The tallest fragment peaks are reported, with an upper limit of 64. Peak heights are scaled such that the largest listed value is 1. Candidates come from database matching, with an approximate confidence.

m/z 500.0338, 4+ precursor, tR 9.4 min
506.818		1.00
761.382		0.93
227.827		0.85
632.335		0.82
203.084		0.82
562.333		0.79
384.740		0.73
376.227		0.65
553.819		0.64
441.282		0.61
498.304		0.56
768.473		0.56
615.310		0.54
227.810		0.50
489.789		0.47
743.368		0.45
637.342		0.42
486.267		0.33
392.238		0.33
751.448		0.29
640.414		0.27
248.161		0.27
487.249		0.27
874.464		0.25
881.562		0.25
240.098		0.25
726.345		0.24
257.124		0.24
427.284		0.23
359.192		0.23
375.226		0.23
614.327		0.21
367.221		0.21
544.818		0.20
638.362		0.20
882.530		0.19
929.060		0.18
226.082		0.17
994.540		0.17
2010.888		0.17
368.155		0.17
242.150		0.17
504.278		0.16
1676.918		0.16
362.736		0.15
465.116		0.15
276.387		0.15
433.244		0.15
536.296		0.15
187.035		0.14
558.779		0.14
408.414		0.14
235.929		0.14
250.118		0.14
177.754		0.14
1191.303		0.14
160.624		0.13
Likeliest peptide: KRLELQINQLEQQQTK (0.99)
Molecular formula: C85H149N27O28
Theoretical neutral mass: 1996.1065 Da
Mass error: -0.2 ppm
Explained intensity: 57%
Bond coverage: 9 of 15
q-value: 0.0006
Order not fixed by the main ion series: K1-L5, T15-K16
Fragment assignments:
248.161: y2 +TK
504.278: y4 +QQ
632.335: y5 +Q
761.382: y6 +E
874.464: y7 +L
640.414: b5
768.473: b6 +Q
384.740: b6++
881.562: b7 +I
441.282: b7++
498.304: b8++ +N
562.333: b9++ +Q
375.226: b9+++
359.192: y3-NH3
486.267: y4-H2O
487.249: y4-NH3
614.327: y5-H2O
615.310: y5-NH3
743.368: y6-H2O
751.448: b6-NH3
376.227: b6-NH3++
489.789: b8-NH3++
553.819: b9-NH3++
242.150: internal-LQ
257.124: internal-QQ

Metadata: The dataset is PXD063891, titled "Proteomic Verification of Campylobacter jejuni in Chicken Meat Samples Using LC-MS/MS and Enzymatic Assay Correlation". Sample details: material: bacterial colonies isolated from retail chicken meat; medium: selective agar, microaerobic, 37 °C; extract: whole-cell lysate, in-gel trypsin digest. Protein digestion was performed with trypsin. The mass spectrometer used for acquisition was Orbitrap Exploris 240.